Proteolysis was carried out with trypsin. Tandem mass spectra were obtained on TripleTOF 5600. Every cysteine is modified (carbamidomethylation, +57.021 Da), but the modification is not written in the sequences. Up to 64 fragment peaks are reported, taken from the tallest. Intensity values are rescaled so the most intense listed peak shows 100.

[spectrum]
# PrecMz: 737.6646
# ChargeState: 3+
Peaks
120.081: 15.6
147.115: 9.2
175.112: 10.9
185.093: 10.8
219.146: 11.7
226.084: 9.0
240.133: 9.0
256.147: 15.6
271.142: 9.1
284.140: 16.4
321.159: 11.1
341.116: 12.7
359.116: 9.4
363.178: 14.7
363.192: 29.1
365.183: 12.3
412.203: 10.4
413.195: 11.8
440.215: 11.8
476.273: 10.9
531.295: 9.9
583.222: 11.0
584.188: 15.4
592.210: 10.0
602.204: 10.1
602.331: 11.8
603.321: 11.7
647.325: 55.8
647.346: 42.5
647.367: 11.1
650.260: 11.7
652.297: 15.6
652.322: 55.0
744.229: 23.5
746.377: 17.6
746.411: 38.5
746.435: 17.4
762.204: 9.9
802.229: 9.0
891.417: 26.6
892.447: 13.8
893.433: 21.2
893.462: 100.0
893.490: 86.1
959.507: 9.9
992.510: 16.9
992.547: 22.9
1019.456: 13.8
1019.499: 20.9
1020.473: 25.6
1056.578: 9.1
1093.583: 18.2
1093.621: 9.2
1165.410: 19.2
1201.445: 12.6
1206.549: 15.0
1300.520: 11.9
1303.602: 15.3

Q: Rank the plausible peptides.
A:
#1 ENDENCGPTTTVFVGNISEK | almost certain, 99%

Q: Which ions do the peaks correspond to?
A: 120.081: immonium F, 147.115: y_1, 226.084: b_2-H2O, 271.142: internal VGN, 359.116: b_3, 363.192: y_3, 476.273: y_4, 584.188: b_5-H2O, 602.204: b_5, 647.346: y_6, 744.229: b_6-H2O, 746.411: y_7, 802.229: b_7-NH3, 893.462: y_8, 992.547: y_9, 1093.583: y_10, 1201.445: b_11-H2O, 1300.520: b_12-H2O

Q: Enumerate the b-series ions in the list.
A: b3 and b5.

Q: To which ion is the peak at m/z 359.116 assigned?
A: It is b_3 at m/z 359.116: the first 3 residues (END), charge 1+.